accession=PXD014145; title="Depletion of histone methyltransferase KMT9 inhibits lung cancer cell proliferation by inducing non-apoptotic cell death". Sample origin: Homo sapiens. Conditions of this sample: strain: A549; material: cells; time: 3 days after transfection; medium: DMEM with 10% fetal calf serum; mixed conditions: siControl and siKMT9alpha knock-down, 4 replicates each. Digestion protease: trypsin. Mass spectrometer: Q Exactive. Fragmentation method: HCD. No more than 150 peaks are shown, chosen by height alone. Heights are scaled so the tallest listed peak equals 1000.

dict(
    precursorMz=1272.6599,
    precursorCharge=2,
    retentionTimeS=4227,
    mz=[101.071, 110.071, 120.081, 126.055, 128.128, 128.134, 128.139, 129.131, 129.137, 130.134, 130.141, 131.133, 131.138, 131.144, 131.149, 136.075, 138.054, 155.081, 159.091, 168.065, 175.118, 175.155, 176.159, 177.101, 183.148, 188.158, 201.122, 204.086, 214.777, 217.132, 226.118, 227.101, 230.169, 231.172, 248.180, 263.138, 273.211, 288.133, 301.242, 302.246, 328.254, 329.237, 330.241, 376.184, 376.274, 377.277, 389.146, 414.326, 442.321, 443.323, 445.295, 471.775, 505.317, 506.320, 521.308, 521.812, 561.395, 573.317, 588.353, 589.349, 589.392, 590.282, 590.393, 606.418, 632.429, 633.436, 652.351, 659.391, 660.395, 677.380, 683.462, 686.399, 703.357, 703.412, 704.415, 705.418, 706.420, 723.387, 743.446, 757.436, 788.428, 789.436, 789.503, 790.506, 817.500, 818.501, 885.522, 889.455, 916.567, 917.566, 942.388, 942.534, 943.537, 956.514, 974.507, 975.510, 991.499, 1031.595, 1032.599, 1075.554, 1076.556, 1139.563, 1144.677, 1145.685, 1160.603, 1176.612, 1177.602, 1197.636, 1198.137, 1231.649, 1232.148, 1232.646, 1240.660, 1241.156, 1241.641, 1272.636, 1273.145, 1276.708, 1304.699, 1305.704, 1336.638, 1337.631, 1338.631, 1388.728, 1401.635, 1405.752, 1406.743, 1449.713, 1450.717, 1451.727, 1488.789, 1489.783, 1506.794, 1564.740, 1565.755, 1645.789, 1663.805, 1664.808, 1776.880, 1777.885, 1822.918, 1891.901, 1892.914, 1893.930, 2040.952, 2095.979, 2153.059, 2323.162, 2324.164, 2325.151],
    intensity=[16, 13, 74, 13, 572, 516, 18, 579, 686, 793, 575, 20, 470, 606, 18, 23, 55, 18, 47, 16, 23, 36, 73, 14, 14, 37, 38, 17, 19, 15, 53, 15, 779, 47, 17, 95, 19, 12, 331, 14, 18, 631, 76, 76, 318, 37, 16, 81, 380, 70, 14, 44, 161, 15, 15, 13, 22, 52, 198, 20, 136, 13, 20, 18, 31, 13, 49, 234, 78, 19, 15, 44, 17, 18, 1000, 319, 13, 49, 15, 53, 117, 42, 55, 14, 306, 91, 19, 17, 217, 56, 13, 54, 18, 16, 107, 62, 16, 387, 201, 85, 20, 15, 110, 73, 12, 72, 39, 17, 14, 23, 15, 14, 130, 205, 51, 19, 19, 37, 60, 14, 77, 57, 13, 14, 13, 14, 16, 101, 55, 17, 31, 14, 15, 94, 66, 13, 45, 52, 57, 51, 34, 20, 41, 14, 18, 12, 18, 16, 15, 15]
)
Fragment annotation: 376.274 -> y_1; 505.317 -> y_2; 652.351 -> y_3; 723.387 -> y_4; 1139.563 -> y_7; 329.237 -> b_1; 442.321 -> b_2; 589.392 -> b_3; 704.415 -> b_4; 817.500 -> b_5; 916.567 -> b_6; 1031.595 -> b_7; 1144.677 -> b_8; 1304.699 -> b_9; 1405.752 -> b_10; 1506.794 -> b_11; 588.353 -> y_3-CH4SO; 659.391 -> y_4-CH4SO; 788.428 -> y_5-CH4SO; 974.507 -> y_6-CH4SO; 1075.554 -> y_7-CH4SO; 1176.612 -> y_8-CH4SO; 1336.638 -> y_9-CH4SO; 1449.713 -> y_10-CH4SO; 1564.740 -> y_11-CH4SO; 1663.805 -> y_12-CH4SO; 686.399 -> b_4-H2O; 1488.789 -> b_11-H2O; 301.242 -> a_1; 414.326 -> a_2; 561.395 -> a_3; 789.503 -> a_5; 1276.708 -> a_9; 1240.660 -> parent-CH4SO++; 288.133 -> int. TW; 376.184 -> int. IFD; 389.146 -> int. DLC[Carbamidomethyl]; 120.081 -> F immonium; 159.091 -> W immonium; 230.169 -> whole tag; 128.128 -> reporter ion; 128.134 -> reporter ion; 128.139 -> reporter ion; 129.131 -> reporter ion; 129.137 -> reporter ion; 130.134 -> reporter ion; 130.141 -> reporter ion; 131.133 -> reporter ion; 131.138 -> reporter ion; 131.144 -> reporter ion; 131.149 -> reporter ion; 231.172 -> whole tag isotope; 302.246 -> a_1 isotope; 330.241 -> b_1 isotope; 377.277 -> y_1 isotope; 443.323 -> b_2 isotope; 506.320 -> y_2 isotope; 590.393 -> b_3 isotope; 660.395 -> y_4-CH4SO isotope; 705.418 -> b_4 isotope; 706.420 -> b_4 2nd isotope; 789.436 -> y_5-CH4SO isotope; 790.506 -> a_5 isotope; 818.501 -> b_5 isotope; 917.566 -> b_6 isotope; 975.510 -> y_6-CH4SO isotope; 1032.599 -> b_7 isotope; 1076.556 -> y_7-CH4SO isotope; 1145.685 -> b_8 isotope; 1241.156 -> parent-CH4SO++ isotope; 1305.704 -> b_9 isotope; 1337.631 -> y_9-CH4SO isotope; 1338.631 -> y_9-CH4SO 2nd isotope; 1450.717 -> y_10-CH4SO isotope; 1451.727 -> y_10-CH4SO 2nd isotope; 1489.783 -> b_11-H2O isotope; 1565.755 -> y_11-CH4SO isotope; 1664.808 -> y_12-CH4SO isotope
Ranked matches:
- [TMT6plex]-VIFDIVDLC[Carbamidomethyl]TTWEAM[Oxidation]EK[TMT6plex] [99%]
Error: -0.2 ppm
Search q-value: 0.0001
Protein: Aldo-keto reductase family 1 member C3 (AKR1C3, P42330)
Protein positions: 137-153
Taxon: Homo sapiens
Measured neutral mass: 2543.305 Da
Stretches of unproven order: W12-E13